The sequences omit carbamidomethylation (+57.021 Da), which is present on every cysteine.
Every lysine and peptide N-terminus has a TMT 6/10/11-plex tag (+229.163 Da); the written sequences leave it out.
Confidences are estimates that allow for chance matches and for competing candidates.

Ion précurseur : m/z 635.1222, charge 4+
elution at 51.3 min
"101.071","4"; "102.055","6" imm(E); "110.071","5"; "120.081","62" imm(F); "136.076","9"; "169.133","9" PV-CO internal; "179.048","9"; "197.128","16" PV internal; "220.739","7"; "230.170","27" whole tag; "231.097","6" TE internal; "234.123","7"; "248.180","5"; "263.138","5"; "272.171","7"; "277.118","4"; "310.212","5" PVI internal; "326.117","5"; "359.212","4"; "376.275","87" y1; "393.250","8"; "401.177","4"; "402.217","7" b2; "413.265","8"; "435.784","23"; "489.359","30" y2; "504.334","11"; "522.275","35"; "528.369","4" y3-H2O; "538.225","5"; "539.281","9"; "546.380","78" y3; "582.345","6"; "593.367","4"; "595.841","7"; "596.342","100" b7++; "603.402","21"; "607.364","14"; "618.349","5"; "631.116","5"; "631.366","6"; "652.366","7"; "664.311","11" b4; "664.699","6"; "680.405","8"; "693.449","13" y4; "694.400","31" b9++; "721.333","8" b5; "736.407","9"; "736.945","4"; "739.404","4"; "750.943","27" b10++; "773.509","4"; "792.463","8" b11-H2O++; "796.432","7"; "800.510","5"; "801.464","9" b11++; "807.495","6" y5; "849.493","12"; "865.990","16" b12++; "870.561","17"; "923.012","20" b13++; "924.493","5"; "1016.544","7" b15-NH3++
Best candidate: GDFDGIKPVITENFGLK (firm)
Mods: only the fixed ones; Precursor error: +3.4 ppm; Bonds covered: 12 of 16; Neutral mass: 2536.460 Da; Residues whose order the peaks leave open: G1-D2, F3-D4, I6-K7, P8-V9

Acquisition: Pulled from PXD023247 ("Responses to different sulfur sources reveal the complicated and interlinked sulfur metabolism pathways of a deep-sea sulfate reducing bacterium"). Species: Oceanidesulfovibrio marinus. Sample details: run type: fraction series; strain: CS1; material: cells. Protein cleavage by trypsin. Which instrument and fragmentation? Q Exactive Plus and HCD.